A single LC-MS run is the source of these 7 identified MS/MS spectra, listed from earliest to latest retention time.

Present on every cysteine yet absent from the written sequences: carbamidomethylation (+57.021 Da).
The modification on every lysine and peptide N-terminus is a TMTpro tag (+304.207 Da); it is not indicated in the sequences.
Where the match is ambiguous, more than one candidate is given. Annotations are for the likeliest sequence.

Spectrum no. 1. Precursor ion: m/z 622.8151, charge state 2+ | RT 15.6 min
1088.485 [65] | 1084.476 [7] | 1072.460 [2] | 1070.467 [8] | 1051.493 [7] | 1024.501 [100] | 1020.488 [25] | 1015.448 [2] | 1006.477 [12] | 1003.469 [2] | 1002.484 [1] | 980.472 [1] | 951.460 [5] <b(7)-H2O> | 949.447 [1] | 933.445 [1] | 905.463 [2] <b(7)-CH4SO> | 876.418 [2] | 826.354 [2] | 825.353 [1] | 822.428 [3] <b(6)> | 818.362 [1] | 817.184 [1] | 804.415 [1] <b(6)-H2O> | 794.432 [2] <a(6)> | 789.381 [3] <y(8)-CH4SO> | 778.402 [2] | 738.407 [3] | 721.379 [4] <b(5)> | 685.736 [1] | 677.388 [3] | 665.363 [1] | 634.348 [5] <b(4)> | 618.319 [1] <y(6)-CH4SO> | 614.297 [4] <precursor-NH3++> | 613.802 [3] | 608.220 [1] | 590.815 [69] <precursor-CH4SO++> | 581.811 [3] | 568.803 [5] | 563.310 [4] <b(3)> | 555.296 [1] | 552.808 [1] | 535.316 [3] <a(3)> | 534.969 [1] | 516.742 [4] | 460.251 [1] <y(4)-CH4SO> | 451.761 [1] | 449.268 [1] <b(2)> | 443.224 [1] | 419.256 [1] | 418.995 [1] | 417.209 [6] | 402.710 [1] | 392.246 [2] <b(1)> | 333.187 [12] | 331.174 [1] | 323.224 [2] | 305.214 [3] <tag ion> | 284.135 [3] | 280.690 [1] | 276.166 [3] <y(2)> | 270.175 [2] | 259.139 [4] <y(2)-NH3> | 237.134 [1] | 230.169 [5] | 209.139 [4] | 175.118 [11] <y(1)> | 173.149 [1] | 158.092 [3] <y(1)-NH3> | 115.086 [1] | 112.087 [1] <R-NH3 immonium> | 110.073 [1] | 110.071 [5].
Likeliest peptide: SGNASTM(ox)TR, 0.90
Modifications: oxidation on M7
Calculated mass: 1243.6151 Da
Explained intensity: 29%

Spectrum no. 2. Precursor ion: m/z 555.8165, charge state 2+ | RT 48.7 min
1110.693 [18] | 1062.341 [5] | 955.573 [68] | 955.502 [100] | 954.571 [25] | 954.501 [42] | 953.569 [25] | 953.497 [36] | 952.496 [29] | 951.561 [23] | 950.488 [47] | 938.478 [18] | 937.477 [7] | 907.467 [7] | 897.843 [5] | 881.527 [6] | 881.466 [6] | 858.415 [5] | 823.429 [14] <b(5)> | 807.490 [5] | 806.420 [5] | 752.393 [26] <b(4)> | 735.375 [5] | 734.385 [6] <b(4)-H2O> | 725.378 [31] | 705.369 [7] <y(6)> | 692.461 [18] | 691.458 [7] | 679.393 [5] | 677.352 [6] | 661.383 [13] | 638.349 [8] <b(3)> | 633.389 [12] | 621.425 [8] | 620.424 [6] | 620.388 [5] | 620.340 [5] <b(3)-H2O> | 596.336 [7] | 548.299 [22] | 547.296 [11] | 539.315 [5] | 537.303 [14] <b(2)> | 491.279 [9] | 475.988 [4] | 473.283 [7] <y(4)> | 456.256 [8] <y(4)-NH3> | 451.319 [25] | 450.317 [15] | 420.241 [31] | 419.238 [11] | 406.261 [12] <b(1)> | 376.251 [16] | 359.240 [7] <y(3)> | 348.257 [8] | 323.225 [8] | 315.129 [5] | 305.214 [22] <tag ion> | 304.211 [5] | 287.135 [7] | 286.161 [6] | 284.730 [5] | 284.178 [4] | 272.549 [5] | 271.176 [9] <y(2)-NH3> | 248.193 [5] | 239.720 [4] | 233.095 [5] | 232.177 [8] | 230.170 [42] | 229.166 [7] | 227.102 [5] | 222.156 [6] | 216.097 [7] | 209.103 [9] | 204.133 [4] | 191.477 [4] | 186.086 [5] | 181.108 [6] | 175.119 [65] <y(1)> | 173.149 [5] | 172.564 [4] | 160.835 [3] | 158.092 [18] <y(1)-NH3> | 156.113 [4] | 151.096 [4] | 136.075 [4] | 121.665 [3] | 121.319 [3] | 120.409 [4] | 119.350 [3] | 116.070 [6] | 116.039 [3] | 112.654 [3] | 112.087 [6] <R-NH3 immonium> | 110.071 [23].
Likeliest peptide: TMTNALR, 0.99
Modifications: only the fixed ones
Calculated mass: 1109.6188 Da
Explained intensity: 19%

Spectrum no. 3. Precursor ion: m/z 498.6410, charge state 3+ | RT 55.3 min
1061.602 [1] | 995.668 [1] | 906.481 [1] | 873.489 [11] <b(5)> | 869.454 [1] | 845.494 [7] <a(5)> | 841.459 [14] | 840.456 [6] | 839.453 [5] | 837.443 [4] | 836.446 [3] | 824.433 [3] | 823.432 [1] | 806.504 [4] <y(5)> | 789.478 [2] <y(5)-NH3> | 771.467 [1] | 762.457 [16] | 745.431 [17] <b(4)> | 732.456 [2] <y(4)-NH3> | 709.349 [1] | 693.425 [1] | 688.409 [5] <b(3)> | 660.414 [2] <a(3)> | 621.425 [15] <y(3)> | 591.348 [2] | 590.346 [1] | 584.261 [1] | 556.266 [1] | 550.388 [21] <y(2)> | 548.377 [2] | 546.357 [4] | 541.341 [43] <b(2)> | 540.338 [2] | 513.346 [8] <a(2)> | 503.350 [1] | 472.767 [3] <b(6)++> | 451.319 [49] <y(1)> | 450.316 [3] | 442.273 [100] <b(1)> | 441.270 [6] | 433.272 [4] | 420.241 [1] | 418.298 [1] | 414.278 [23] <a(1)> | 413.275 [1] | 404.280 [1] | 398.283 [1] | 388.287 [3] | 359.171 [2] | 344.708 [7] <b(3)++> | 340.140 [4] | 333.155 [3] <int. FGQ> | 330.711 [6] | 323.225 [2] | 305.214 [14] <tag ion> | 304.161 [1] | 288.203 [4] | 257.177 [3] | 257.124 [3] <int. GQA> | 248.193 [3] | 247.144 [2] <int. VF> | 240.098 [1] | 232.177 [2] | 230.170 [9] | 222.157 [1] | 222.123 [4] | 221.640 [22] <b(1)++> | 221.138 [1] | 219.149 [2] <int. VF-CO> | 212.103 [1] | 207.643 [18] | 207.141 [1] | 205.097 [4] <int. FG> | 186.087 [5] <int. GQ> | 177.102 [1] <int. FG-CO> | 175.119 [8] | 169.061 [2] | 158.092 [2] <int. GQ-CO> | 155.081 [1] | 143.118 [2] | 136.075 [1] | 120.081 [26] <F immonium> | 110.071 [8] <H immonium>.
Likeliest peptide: HVFGQAVK, 0.99
Modifications: only the fixed ones
Calculated mass: 1492.9011 Da
Explained intensity: 70%

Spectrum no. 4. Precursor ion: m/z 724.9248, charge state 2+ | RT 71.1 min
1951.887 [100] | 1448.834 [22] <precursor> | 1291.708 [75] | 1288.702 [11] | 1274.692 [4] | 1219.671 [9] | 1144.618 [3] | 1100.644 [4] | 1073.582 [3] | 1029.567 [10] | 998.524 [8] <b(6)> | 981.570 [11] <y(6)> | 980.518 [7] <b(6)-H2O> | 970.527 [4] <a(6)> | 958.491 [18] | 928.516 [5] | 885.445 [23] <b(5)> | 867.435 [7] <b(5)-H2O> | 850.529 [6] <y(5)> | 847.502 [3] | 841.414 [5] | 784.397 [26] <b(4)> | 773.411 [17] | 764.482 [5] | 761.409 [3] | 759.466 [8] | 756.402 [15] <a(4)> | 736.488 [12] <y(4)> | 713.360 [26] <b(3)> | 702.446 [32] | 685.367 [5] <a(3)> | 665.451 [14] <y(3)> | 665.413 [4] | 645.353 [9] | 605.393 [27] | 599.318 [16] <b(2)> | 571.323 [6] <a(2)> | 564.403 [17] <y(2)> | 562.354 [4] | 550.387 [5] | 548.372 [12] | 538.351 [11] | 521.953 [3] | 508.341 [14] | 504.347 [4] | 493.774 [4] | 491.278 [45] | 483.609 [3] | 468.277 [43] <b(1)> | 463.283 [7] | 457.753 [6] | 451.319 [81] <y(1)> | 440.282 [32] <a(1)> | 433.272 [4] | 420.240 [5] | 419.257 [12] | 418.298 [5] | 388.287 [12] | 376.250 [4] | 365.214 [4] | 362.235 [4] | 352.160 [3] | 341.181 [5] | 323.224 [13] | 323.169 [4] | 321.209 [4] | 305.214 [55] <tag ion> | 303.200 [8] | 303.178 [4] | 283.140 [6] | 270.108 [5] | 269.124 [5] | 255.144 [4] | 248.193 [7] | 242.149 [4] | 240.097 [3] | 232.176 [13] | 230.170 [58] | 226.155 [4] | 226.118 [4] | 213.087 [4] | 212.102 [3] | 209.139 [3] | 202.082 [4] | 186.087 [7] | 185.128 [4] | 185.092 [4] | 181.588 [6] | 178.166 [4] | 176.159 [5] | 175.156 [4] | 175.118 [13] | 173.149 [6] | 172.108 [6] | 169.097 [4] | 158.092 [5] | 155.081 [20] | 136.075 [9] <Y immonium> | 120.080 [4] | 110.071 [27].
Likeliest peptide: YMNATLK, 0.99
Modifications: only the fixed ones
Calculated mass: 1447.8354 Da
Explained intensity: 35%
Probably co-isolated: GEPGQQGLPGVSGPPGK/3 at m/z 724.07, with b(2) 491.278, y(2) 508.341, y(3) 605.393, b(4) 645.353, y(4) 702.446, y(5) 759.466, b(5) 773.411, b(7) 958.491

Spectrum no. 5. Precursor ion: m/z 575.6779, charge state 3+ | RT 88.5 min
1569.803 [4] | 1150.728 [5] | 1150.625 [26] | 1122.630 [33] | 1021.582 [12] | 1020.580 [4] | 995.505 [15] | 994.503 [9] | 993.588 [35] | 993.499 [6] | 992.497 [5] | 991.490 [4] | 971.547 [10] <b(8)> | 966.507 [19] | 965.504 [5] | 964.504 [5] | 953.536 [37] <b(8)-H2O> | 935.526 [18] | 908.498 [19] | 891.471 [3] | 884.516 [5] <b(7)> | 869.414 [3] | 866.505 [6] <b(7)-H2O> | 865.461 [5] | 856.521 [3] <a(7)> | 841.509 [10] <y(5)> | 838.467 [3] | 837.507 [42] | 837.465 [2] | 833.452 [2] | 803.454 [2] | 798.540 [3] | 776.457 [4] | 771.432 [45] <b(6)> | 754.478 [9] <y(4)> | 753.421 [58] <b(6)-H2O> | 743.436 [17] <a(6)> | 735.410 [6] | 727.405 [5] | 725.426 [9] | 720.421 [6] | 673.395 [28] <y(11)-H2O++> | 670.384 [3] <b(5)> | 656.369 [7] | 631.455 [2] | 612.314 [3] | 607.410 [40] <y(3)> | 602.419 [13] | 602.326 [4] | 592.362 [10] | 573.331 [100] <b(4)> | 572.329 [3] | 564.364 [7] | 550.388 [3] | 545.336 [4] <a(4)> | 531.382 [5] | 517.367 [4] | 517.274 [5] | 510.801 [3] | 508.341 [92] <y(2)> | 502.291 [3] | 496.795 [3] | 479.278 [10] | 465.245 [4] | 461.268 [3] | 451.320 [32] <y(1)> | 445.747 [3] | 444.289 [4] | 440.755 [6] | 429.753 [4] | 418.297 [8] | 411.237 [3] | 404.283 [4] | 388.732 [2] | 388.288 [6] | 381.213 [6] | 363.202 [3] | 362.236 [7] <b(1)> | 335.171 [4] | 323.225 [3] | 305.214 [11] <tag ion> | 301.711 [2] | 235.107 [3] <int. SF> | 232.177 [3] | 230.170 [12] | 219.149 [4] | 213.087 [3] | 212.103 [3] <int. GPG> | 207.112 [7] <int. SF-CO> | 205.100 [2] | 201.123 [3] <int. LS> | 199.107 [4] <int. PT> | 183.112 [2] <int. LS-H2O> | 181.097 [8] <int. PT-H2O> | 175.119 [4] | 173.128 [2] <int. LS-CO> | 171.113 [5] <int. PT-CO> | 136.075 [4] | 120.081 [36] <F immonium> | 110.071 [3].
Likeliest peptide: GGPGPTLSFVGK, 0.99
Modifications: only the fixed ones
Calculated mass: 1724.0118 Da
Explained intensity: 54%

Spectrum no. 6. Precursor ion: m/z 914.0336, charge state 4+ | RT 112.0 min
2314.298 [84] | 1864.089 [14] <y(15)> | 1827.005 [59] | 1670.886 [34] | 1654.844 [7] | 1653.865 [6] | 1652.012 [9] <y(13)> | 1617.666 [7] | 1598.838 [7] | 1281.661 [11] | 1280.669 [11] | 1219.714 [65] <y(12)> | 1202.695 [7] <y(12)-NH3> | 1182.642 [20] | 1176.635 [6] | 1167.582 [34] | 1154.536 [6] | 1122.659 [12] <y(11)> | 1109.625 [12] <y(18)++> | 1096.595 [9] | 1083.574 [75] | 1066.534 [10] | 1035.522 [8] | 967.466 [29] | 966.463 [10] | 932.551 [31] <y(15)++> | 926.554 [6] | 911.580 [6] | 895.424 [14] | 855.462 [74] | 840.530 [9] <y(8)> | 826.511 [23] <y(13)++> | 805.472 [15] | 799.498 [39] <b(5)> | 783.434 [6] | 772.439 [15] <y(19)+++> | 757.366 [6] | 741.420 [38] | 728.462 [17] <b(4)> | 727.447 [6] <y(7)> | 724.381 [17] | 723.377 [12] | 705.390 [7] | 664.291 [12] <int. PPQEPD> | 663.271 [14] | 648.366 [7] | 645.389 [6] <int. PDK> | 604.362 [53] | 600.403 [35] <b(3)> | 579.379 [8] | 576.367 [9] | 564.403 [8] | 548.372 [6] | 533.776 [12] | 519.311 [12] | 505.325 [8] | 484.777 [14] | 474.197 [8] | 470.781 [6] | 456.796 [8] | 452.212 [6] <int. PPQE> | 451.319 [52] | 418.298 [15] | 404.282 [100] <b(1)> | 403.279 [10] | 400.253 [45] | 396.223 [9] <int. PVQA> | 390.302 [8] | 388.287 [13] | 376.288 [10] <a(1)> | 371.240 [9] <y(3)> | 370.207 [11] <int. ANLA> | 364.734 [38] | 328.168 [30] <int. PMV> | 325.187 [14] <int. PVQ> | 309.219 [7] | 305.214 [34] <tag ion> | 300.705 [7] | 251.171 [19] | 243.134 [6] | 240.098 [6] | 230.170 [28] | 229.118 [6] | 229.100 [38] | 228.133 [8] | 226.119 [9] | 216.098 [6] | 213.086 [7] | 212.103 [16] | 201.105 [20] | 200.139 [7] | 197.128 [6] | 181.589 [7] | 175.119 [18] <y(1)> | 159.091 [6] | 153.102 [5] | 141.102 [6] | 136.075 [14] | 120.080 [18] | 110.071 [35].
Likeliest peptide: VPVQALPMVVPPQEPDKPPANLAATLPVR, 0.99
Modifications: only the fixed ones
Calculated mass: 3652.1035 Da
Explained intensity: 30%

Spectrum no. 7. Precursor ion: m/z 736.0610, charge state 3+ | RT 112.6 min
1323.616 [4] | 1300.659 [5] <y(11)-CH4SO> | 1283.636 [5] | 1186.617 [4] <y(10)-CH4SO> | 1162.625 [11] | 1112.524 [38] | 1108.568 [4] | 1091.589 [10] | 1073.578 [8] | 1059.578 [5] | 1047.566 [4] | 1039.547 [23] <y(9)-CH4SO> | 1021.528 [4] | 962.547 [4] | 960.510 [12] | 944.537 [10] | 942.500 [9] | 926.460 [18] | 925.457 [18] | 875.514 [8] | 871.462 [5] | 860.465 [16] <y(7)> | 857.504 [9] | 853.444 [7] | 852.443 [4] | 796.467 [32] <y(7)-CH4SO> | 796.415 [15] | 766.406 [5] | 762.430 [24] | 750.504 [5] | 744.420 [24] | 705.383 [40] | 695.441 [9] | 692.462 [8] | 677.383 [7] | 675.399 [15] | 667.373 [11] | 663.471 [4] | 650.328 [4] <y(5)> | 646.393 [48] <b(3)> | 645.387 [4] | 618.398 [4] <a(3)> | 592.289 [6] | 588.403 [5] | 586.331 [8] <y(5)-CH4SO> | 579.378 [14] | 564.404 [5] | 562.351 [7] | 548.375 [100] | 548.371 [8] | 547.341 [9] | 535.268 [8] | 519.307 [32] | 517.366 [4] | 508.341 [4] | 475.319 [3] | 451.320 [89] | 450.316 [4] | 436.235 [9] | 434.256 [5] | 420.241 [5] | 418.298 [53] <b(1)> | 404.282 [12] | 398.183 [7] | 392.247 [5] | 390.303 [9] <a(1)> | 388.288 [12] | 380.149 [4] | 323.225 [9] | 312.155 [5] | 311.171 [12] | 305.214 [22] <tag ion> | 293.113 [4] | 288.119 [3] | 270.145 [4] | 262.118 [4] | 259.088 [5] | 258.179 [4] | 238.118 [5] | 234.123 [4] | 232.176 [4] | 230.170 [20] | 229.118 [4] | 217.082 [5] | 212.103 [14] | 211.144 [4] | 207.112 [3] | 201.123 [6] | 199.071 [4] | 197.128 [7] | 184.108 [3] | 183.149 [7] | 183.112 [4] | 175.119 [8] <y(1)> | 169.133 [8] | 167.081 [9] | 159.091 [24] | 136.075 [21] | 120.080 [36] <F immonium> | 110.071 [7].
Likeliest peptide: IPMPVNFNEPLSM(ox)LQR, 0.90
Modifications: oxidation on M13
Calculated mass: 2205.1611 Da
Explained intensity: 22%

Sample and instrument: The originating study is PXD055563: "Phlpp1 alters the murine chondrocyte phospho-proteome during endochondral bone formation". The origin of the sample is Mus musculus. Recorded for this sample: material: chondrocytes; extract: total protein (unenriched); fraction: 04. Enzyme: trypsin. These spectra were measured on Orbitrap Fusion Lumos.